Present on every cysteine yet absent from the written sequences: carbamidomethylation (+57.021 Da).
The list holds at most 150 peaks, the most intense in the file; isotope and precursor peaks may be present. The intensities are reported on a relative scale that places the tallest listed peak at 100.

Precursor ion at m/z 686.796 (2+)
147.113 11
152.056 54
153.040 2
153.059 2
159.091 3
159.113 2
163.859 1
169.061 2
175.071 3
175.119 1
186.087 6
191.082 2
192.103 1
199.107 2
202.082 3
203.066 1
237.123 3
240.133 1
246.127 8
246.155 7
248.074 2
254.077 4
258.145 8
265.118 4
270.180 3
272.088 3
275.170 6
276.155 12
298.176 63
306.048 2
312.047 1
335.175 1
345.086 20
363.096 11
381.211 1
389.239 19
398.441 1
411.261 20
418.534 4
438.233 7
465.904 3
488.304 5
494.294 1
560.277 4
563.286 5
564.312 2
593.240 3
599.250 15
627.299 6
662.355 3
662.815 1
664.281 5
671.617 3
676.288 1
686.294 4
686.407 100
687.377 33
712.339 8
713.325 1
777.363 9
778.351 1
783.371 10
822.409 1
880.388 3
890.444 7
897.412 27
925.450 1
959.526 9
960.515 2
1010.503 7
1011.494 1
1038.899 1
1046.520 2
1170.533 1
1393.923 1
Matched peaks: no ion series assigned
Shortlist: none found

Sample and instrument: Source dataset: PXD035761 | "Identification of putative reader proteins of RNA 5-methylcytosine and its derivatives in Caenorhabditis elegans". The biological material was derived from Caenorhabditis elegans. Recorded for this sample: material: whole worm lysate, RNA bait pulldown; time: gravid adult; medium: NGM plates with E. coli HB101. The proteins had been digested by trypsin. Analysis was carried out on Q Exactive. Multiply charged fragments may be listed at their singly charged m/z, since the data were charge-deconvoluted.